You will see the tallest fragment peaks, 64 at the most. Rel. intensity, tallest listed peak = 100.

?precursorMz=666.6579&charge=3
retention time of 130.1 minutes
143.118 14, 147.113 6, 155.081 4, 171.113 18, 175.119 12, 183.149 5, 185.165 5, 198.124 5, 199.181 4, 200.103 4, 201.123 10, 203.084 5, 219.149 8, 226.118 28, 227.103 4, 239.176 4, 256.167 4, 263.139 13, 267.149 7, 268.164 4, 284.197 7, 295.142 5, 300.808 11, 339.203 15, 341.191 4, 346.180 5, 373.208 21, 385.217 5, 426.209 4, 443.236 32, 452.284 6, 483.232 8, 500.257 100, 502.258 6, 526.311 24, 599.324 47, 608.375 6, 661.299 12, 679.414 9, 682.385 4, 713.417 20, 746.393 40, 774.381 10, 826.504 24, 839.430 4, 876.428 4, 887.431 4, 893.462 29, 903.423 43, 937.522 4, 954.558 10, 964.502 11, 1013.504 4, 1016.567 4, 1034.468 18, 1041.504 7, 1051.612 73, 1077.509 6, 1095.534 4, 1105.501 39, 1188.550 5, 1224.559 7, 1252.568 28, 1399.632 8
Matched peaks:
y5	500.257
y6	599.324
b7	903.423
y7	746.393
b9	1105.501
y4	443.236
y8	893.462
b10	1252.568
b8	1034.468
b5	661.299
y1	175.119
y9	964.502
b6	774.381
b11	1399.632
y5-NH3	483.232
FF-CO internal	267.149
b9-CH4SO	1041.504
a9	1077.509
y3	346.180
b3	385.217
MA internal	203.084
FF internal	295.142
y8-NH3	876.428
b7-CH4SO	839.430
GP internal	155.081
y10	1095.534
y4-NH3	426.209
Rank 1: RLDM(ox)ELEMAFFVGPGNR, probability 99%
Chemical formula: C87H136N24O26S2
Bond coverage: 12 of 16
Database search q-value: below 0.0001
Protein's organism: Rattus norvegicus
Observed mass: 1996.952 Da

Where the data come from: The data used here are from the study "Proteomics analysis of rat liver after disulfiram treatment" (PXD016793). Origin (species): Rattus norvegicus. Experimental condition: strain: Sprague-Dawley; material: liver; treatment: disulfiram; dose: 100 mg/kg body weight; medium: standard diet; time: 12 weeks. Enzyme: trypsin. Acquisition: HCD on Q Exactive.